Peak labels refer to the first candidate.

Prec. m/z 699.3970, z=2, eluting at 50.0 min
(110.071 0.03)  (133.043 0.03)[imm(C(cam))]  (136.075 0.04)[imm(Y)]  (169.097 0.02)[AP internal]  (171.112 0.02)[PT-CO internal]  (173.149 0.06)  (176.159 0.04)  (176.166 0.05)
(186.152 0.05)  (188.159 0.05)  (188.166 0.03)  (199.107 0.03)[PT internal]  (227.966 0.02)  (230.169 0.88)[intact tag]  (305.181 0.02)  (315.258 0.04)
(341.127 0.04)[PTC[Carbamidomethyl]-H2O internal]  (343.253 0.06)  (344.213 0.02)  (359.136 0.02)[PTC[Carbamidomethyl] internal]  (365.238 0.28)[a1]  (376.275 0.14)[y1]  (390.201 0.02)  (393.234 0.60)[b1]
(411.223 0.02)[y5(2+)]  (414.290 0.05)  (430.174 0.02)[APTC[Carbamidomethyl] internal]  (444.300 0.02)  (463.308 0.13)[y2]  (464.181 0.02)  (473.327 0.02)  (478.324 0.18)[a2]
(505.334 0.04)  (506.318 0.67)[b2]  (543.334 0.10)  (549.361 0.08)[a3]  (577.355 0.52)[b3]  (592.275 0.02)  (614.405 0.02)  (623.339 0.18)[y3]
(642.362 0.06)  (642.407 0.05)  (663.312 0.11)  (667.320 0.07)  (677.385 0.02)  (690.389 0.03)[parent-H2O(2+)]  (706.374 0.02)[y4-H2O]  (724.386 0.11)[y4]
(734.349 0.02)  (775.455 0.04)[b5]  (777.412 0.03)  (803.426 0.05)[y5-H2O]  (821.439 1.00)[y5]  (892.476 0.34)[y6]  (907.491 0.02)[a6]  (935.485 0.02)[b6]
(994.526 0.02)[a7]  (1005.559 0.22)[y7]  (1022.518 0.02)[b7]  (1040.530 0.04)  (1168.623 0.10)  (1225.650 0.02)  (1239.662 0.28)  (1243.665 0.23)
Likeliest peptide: [TMT6plex]-YLAPTC[Carbamidomethyl]SK[TMT6plex] (firm, 99%)
Modifications: a TMT 6/10/11-plex tag on the N-terminus, carbamidomethylation on C6 and a TMT 6/10/11-plex tag on K8
Monoisotopic mass: 1396.7790 Da
Precursor error: +0.3 ppm
Protein: PDZ and LIM domain protein Zasp (Zasp52, A1ZA47)
Residues: 2076-2083
Organism: Drosophila melanogaster
Residues whose order the peaks leave open: none

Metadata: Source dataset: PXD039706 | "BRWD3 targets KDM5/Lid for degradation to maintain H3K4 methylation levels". Origin (species): Drosophila melanogaster. Sample details: material: embryos; time: 18-24 h after egg laying; extract: anti-HA immunoprecipitation; mixed conditions: BRWD3-HA IP and Oregon-R control IP, 3 replicates each. Protein cleavage by trypsin. Spectra from Orbitrap Fusion, fragmentation method HCD.